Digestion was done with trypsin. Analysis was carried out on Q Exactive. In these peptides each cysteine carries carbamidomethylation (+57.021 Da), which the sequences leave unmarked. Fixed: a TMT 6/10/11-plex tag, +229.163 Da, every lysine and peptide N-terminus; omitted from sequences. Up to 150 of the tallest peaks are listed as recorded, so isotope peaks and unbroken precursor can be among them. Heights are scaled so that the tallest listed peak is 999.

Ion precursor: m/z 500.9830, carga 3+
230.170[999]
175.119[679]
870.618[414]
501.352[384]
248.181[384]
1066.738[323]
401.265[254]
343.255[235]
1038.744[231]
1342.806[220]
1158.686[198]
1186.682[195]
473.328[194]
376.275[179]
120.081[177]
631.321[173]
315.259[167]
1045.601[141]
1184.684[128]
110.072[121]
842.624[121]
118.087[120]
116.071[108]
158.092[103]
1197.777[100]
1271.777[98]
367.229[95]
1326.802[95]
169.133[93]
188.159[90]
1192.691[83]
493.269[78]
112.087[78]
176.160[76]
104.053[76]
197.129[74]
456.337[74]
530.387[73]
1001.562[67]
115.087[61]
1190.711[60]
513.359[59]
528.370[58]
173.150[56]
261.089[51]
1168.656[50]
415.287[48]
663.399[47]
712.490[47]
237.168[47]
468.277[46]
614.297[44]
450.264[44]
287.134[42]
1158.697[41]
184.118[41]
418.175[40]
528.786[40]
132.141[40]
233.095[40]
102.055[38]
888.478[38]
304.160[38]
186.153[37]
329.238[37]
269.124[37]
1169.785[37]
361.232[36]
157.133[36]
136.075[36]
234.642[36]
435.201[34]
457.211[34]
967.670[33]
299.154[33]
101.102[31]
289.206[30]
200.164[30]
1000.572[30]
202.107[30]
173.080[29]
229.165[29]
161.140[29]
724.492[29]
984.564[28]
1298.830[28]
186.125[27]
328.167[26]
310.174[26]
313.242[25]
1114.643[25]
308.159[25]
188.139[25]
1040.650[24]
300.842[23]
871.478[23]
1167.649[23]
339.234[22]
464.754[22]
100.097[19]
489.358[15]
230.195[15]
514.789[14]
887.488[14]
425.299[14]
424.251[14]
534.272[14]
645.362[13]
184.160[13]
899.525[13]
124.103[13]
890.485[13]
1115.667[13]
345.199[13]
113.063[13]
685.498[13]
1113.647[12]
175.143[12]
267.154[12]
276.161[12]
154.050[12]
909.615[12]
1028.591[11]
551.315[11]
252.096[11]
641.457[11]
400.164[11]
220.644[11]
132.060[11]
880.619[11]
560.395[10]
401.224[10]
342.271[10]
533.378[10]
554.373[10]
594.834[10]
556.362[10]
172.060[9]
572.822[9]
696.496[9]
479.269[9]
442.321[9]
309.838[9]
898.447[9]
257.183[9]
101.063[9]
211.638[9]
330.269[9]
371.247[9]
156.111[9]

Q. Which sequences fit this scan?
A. ILGKPVMER
Estimated confidence: very high, 99%

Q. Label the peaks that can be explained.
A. 175.119 y1+ | 304.160 y2+ | 435.201 y3+ | 534.272 y4+ | 631.321 y5+ | 1045.601 y7+ | 1158.686 y8+ | 343.255 b1+ | 456.337 b2+ | 513.359 b3+ | 870.618 b4+ | 967.670 b5+ | 1066.738 b6+ | 1197.777 b7+ | 158.092 y1-NH3+ | 287.134 y2-NH3+ | 418.175 y3-NH3+ | 614.297 y5-NH3+ | 514.789 y7-NH3++ | 315.259 a1+ | 842.624 a4+ | 1038.744 a6+ | 1169.785 a7+ | 328.167 PVM internal | 457.211 PVME internal | 528.370 LGK internal | 102.055 imm E | 104.053 imm M | 112.087 imm R-NH3 | 230.170 whole tag

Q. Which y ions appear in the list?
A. y1, y2, y3, y4, y5, y7 and y8.